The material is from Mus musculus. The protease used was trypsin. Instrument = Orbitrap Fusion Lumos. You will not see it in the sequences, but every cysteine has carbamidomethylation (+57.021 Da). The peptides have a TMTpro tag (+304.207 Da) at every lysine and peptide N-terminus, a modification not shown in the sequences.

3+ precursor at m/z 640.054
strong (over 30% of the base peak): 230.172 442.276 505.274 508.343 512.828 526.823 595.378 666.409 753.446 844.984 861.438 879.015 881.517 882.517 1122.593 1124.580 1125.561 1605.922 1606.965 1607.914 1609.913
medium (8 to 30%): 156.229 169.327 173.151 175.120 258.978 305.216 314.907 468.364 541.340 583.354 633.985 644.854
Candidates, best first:
1. GKEELSASGK - 0.99
Modified residues: only the fixed ones
Theoretical neutral mass: 1917.1353 Da
Backbone bonds with an ion: 5 of 9
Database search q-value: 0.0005
From protein: Apoptosis-inducing factor 3 (Aifm3, Q3TY86)
Residues whose order the peaks leave open: G1-E4, G9-K10
Assigned peaks: 508.343 -> y2 | 595.378 -> y3 | 666.409 -> y4 | 753.446 -> y5 | 526.823 -> b4++ | 583.354 -> b5++ | 305.216 -> tag ion